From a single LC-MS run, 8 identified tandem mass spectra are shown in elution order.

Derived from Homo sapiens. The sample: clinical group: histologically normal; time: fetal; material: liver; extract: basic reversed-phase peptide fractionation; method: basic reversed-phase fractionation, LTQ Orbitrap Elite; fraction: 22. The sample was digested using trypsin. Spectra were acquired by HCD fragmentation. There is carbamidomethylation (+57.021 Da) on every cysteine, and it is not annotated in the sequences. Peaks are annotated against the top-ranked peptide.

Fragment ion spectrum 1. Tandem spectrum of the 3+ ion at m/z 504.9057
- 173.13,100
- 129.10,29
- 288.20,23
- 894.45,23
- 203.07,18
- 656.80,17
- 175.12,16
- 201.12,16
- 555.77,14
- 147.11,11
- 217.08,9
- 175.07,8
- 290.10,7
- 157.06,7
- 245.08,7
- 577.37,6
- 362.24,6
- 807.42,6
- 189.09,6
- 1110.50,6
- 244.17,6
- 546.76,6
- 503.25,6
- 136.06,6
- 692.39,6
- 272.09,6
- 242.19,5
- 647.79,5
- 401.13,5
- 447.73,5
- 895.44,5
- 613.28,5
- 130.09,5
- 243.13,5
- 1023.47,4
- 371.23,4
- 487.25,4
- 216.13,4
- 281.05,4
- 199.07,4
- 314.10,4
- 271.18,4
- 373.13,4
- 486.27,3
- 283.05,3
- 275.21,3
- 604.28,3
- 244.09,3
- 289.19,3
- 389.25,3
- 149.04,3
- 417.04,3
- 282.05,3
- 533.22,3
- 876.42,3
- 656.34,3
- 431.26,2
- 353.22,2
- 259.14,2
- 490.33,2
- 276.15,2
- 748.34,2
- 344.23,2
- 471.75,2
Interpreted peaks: 147.11: y1, 275.21: y2, 362.24: y3, 490.33: y4, 577.37: y5, 289.19: y5++, 692.39: y6, 807.42: y7, 894.45: y8, 447.73: y8++, 555.77: y10++, 613.28: y11++, 656.80: y12++, 201.12: b2, 129.10: y1-H2O, 130.09: y1-NH3, 344.23: y3-H2O, 503.25: y9-H2O++, 546.76: y10-H2O++, 604.28: y11-H2O++, 647.79: y12-H2O++, 173.13: a2, 175.07: internal-SD-CO, 189.09: internal-SE-CO, 199.07: internal-SE-H2O, 203.07: internal-SD, 216.13: internal-SK, 217.08: internal-SE, 272.09: internal-SDS-H2O, 290.10: internal-SDS, 431.26: internal-SKSK
Best candidate: SLSDSESDDSKSKK (prob. 0.99)

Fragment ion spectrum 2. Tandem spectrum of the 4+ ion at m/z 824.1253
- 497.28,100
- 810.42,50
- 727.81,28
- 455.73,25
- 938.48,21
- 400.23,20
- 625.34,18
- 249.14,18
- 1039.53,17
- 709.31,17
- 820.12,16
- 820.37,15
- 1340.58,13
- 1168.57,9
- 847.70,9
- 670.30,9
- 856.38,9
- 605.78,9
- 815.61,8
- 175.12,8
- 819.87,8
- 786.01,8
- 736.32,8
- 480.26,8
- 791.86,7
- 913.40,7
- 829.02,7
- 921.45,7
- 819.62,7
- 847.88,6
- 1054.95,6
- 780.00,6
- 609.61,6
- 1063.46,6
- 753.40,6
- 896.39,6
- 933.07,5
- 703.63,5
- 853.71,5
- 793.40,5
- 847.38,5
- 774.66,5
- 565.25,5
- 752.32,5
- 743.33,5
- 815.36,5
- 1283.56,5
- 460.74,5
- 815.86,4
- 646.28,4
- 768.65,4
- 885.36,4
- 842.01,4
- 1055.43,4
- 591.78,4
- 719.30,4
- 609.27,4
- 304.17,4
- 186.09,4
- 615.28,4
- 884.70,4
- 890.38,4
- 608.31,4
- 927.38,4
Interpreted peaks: 175.12: y1, 400.23: y3, 497.28: y4, 249.14: y4++, 625.34: y5, 753.40: y6, 810.42: y7, 938.48: y8, 1039.53: y9, 1168.57: y10, 455.73: b7++, 605.78: b10++, 670.30: b11++, 727.81: b12++, 791.86: b13++, 856.38: b14++, 913.40: b15++, 609.27: b15+++, 1063.46: b18++, 709.31: b18+++, 752.32: b19+++, 786.01: b20+++, 847.70: b22+++, 890.38: b23+++, 933.07: b24+++, 480.26: y4-NH3, 608.31: y5-NH3, 793.40: y7-NH3, 921.45: y8-NH3, 719.30: b12-NH3++, 847.38: b14-H2O++, 847.88: b14-NH3++, 1054.95: b18-NH3++, 819.62: p-H2O++++, 819.87: p-NH3++++, 186.09: internal-QG, 609.61: b15+++ isotope, 820.12: p-NH3++++ isotope, 820.37: p-NH3++++ 2nd isotope
Best candidate: QRQPREDGNEEDKENQGDETQGQQPPQR (prob. 0.98)

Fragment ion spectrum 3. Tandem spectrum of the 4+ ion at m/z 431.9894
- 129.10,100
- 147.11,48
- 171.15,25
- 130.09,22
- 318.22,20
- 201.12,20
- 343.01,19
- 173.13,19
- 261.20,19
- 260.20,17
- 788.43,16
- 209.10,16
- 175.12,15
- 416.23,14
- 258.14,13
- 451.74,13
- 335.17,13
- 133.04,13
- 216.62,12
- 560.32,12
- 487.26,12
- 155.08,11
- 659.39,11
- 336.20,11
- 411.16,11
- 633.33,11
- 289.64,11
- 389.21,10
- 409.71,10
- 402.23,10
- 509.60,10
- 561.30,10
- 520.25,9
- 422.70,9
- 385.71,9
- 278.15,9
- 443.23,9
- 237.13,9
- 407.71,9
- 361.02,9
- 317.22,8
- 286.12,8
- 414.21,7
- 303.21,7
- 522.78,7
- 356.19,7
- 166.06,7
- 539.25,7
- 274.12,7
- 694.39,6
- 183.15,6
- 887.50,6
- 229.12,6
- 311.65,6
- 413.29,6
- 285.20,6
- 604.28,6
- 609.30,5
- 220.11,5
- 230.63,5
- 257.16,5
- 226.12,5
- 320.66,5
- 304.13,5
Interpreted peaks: 147.11: y1, 278.15: y2, 335.17: y3, 216.62: y4++, 560.32: y5, 659.39: y6, 788.43: y7, 887.50: y8, 509.60: y14+++, 336.20: b3, 609.30: b6, 356.19: b10+++, 389.21: b11+++, 129.10: y1-H2O, 130.09: y1-NH3, 414.21: y4-H2O, 385.71: y7-H2O++, 171.15: a2, 286.12: internal-PGM, 411.16: internal-HASD
Best candidate: VVHASDKTVEVKPGMK (prob. 0.99)

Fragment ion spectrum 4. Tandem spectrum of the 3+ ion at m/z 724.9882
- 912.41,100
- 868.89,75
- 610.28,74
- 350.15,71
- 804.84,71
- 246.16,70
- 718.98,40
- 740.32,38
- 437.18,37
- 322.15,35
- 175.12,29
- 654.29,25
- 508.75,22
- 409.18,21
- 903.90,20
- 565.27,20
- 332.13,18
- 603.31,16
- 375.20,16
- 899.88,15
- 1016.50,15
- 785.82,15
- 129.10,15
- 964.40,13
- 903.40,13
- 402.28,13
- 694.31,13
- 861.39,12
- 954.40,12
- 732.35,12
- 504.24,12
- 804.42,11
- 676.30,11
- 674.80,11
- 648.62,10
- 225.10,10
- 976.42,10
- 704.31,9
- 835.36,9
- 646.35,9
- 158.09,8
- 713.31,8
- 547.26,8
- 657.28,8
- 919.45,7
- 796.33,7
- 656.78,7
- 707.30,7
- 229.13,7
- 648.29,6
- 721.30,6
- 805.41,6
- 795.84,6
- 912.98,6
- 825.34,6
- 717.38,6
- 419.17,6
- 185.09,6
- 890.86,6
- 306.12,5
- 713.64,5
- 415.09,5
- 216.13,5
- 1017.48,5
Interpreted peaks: 175.12: y1, 246.16: y2, 375.20: y3, 504.24: y4, 603.31: y5, 732.35: y6, 861.39: y7, 976.42: y8, 610.28: y10++, 674.80: y11++, 740.32: y12++, 804.84: y13++, 868.89: y14++, 912.41: y15++, 654.29: y16+++, 350.15: b3, 437.18: b4, 565.27: b5, 694.31: b6, 954.40: b8, 656.78: b11++, 721.30: b12++, 785.82: b13++, 835.36: b14++, 899.88: b15++, 964.40: b16++, 158.09: y1-NH3, 229.13: y2-NH3, 795.84: y13-H2O++, 796.33: y13-NH3++, 903.40: y15-H2O++, 903.90: y15-NH3++, 332.13: b3-H2O, 419.17: b4-H2O, 547.26: b5-H2O, 676.30: b6-H2O, 185.09: a2, 322.15: a3, 409.18: a4, 718.98: p-H2O+++, 216.13: internal-SK, 225.10: internal-HS, 657.28: b11++ isotope
Best candidate: [-17.0265]-QTHSKEMESRDEEVEEAR (prob. 0.99)

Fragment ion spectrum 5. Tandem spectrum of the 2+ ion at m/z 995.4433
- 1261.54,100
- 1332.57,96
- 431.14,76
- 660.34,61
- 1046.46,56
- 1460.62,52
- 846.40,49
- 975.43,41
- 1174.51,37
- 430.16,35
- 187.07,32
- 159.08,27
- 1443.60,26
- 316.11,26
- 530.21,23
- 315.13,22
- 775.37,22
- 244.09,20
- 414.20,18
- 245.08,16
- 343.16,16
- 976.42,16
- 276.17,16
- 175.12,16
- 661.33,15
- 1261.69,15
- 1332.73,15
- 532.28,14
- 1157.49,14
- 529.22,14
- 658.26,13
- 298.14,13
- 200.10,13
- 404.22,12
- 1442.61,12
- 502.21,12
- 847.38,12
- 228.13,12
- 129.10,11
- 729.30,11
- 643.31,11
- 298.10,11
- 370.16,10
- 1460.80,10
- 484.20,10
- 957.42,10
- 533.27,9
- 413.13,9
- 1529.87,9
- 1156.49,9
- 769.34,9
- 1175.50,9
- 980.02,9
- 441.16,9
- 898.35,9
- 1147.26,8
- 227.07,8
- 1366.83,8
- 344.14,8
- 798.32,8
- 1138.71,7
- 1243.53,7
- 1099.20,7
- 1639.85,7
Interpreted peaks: 175.12: y1, 276.17: y2, 404.22: y3, 532.28: y4, 660.34: y5, 775.37: y6, 846.40: y7, 187.07: b2, 316.11: b3, 431.14: b4, 530.21: b5, 658.26: b6, 729.30: b7, 643.31: y5-NH3, 957.42: y8-H2O, 298.10: b3-H2O, 413.13: b4-H2O, 798.32: b8-H2O, 159.08: a2, 502.21: a5, 315.13: internal-ADQ, 343.16: internal-DVQ, 344.14: internal-Q[+0.9840]DV, 414.20: internal-DVQA
Best candidate: DAQ[+0.9840]DVQASQAEADQQQTR (prob. 0.90); or DAQDVQ[+0.9840]ASQAEADQQQTR (prob. 0.10)
Positional isomers that this scan does not fully resolve.

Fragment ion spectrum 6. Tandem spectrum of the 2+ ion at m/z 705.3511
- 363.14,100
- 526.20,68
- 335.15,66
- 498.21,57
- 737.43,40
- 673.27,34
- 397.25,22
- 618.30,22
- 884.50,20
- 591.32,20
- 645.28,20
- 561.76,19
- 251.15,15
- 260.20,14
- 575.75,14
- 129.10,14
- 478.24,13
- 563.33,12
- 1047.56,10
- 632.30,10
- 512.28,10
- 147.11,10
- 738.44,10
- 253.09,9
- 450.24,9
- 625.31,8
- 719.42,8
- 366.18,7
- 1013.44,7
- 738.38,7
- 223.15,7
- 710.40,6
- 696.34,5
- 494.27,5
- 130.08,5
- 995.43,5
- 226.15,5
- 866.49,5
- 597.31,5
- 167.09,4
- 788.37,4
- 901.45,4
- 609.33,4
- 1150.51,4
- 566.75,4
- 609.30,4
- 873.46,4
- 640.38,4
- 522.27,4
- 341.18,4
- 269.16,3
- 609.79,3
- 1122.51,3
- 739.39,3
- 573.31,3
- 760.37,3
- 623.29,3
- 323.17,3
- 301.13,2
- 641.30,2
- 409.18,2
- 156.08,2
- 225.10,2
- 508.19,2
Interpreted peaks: 147.11: y1, 260.20: y2, 397.25: y3, 512.28: y4, 640.38: y5, 737.43: y6, 884.50: y7, 1047.56: y8, 363.14: b4, 526.20: b5, 673.27: b6, 1013.44: b9, 1150.51: b10, 575.75: b10++, 632.30: b11++, 129.10: y1-H2O, 130.08: y1-NH3, 494.27: y4-H2O, 719.42: y6-H2O, 866.49: y7-H2O, 508.19: b5-H2O, 995.43: b9-H2O, 566.75: b10-H2O++, 623.29: b11-H2O++, 335.15: a4, 498.21: a5, 645.28: a6, 1122.51: a10, 696.34: p-H2O++, 223.15: internal-HL-CO, 225.10: internal-DH-CO, 226.15: internal-PK, 251.15: internal-HL, 253.09: internal-DH, 301.13: internal-HY, 341.18: internal-PKD, 366.18: internal-DHL, 478.24: internal-PKDH, 591.32: internal-PKDHL
Best candidate: [-17.0265]-QGGHYFPKDHLK (prob. 0.99)

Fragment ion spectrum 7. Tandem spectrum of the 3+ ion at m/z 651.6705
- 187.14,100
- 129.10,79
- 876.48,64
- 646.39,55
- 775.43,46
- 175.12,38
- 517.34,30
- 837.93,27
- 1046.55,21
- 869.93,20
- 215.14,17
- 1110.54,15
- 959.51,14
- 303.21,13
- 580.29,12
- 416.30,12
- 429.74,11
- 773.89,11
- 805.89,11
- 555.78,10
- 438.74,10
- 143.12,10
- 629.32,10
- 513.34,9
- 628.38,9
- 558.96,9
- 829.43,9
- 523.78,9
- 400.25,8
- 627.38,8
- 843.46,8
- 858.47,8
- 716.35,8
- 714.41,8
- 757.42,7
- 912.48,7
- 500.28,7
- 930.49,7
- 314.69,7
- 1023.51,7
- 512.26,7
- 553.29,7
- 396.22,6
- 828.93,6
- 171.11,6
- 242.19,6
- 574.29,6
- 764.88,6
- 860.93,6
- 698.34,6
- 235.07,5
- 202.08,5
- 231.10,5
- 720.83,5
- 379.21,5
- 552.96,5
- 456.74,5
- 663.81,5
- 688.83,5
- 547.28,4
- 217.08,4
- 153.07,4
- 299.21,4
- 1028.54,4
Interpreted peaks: 175.12: y1, 303.21: y2, 416.30: y3, 517.34: y4, 646.39: y5, 775.43: y6, 876.48: y7, 438.74: y7++, 1023.51: y8, 512.26: y8++, 1110.54: y9, 555.78: y9++, 663.81: y11++, 720.83: y12++, 805.89: y14++, 869.93: y15++, 580.29: y15+++, 215.14: b2, 400.25: b4, 513.34: b5, 627.38: b6, 714.41: b7, 843.46: b8, 930.49: b9, 628.38: y5-H2O, 314.69: y5-H2O++, 757.42: y6-H2O, 379.21: y6-H2O++, 858.47: y7-H2O, 429.74: y7-H2O++, 959.51: y8-CH4SO, 1046.55: y9-CH4SO, 523.78: y9-CH4SO++, 688.83: y12-CH4SO++, 773.89: y14-CH4SO++, 837.93: y15-CH4SO++, 860.93: y15-H2O++, 912.48: b9-H2O, 456.74: b9-H2O++, 187.14: a2, 143.12: internal-GL-CO, 171.11: internal-GL, 202.08: internal-NS, 217.08: internal-SE, 231.10: internal-TE, 235.07: internal-SM[+15.9949], 242.19: internal-LK, 299.21: internal-LKG
Best candidate: TLKGLNSESM[+15.9949]TEETLKR (prob. 0.99)

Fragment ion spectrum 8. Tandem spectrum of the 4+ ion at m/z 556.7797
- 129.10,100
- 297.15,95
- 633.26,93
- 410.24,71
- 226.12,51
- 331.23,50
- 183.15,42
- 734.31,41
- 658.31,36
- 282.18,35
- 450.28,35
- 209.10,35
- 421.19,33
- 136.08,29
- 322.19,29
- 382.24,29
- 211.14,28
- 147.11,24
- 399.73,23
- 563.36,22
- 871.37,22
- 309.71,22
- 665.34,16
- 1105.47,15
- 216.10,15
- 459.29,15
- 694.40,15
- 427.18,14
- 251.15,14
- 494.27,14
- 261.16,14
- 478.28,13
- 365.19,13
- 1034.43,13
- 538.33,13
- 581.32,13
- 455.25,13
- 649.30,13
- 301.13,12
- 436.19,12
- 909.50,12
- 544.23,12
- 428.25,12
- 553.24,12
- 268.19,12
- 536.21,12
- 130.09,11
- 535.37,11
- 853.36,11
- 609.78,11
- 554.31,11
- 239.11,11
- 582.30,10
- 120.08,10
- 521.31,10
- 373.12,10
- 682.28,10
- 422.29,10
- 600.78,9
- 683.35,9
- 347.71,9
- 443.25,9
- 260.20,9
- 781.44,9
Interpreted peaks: 147.11: y1, 261.16: y2, 421.19: y3, 536.21: y4, 633.26: y5, 734.31: y6, 871.37: y7, 436.19: y7++, 1034.43: y8, 1105.47: y9, 553.24: y9++, 609.78: y10++, 658.31: y11++, 450.28: b4, 563.36: b5, 694.40: b6, 347.71: b6++, 781.44: b7, 909.50: b8, 455.25: b8++, 129.10: y1-H2O, 130.09: y1-NH3, 853.36: y7-H2O, 427.18: y7-H2O++, 544.23: y9-H2O++, 600.78: y10-H2O++, 649.30: y11-H2O++, 422.29: a4, 535.37: a5, 282.18: internal-PLA, 322.19: internal-AHL, 373.12: internal-PDC, 410.24: internal-QPLA, 582.30: internal-PLAYH, 683.35: internal-PLAYHT, 136.08: Imm-Y
Best candidate: LKAHLMSQPLAYHTPDCNK (prob. 0.99)